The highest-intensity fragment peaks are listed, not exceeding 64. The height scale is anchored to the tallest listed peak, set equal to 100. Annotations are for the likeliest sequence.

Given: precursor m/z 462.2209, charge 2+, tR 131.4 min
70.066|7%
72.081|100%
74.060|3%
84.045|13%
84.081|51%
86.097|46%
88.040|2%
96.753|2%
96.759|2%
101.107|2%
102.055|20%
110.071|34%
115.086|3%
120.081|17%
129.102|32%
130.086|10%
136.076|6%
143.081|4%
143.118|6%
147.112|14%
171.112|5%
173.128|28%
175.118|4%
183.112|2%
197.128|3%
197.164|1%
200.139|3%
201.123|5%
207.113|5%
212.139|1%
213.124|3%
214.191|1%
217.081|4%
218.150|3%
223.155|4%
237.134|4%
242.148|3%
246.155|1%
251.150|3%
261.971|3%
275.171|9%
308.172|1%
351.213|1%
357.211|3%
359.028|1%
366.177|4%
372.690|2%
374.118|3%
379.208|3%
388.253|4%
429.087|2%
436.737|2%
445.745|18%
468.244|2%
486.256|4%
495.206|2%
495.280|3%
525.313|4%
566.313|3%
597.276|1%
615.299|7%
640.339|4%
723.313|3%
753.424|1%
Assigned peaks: 84.081 = imm(K-NH3), 86.097 = imm(L/I), 129.102 = y1-H2O, 173.128 = a2, 147.112 = y1, 130.086 = y1-NH3, 201.123 = b2, 723.313 = y6, 495.206 = y4, 88.040 = imm(D), 101.107 = imm(K), 183.112 = b2-H2O
What it could be:
* SILDC(+57.02)MGK	good, 90%
PTMs: carbamidomethylation on C5; Molecular formula: C37H66N10O13S2; Calculated mass: 922.4252 Da; Error: +2.2 ppm; Intensity explained: 36%; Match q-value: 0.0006; Neutral mass: 922.427 Da
Likely also present: KLDEEVAAVHLDHLGAK, charge 4, m/z 462.00; its peaks: 218.150 = y2, 275.171 = y3, 357.211 = b3, 388.253 = y4, 486.256 = b4, 525.313 = y5, 615.299 = b5, 640.339 = y6, 753.424 = y7

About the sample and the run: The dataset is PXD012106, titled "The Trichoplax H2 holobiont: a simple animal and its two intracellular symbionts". Species of origin: Trichoplax sp. H2. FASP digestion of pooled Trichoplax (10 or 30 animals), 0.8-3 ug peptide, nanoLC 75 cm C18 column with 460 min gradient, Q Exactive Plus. Proteins were proteolysed with trypsin. Fragmentation | HCD.